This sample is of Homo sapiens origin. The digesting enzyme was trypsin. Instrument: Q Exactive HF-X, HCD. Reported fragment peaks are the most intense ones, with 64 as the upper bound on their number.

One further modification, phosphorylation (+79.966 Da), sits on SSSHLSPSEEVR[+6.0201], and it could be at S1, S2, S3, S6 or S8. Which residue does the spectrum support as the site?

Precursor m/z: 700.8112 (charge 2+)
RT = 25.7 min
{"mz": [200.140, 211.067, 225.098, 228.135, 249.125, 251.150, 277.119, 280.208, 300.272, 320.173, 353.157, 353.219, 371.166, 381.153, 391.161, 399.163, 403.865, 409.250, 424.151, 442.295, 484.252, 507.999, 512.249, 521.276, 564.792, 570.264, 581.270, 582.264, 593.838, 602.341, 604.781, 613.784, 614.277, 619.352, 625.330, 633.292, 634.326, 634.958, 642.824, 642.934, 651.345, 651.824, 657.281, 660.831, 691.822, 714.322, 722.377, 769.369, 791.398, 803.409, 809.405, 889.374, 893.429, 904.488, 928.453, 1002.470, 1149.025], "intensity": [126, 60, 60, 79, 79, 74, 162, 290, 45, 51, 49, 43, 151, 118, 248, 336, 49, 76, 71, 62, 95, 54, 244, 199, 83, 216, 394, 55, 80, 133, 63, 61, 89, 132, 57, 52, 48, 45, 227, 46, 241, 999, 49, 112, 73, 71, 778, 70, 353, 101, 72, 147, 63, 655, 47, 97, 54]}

What is seen for y5 at 625.330 and y6 at 722.377 fits S6 and does not fit S8. Checked against b4 at 399.163, b5 at 512.249 and y9²⁺ at 570.264: S6 fits, no fit for S3. When tested against b4 at 399.163, b5 at 512.249 and y9²⁺ at 570.264, the placement at S6 holds and the placement at S2 does not. The modification resides on S6; written in full, SSSHLS[+79.9663]PSEEVR[+6.0201].

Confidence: 99%
Fragment annotation: 651.824 -> precursor-H3PO4²⁺, 722.377 -> y6, 904.488 -> y8-H3PO4, 581.270 -> b6-H3PO4, 791.398 -> y7-H3PO4, 399.163 -> b4, 280.208 -> y2, 512.249 -> b5, 570.264 -> y9²⁺, 521.276 -> y4-NH3, 371.166 -> a4, 889.374 -> y7, 381.153 -> b4-H2O, 1002.470 -> y8, 484.252 -> a5, 564.792 -> y10-H3PO4²⁺, 409.250 -> y3, 251.150 -> int. HL, 604.781 -> y10-H2O²⁺, 613.784 -> y10²⁺, 225.098 -> int. SH, 625.330 -> y5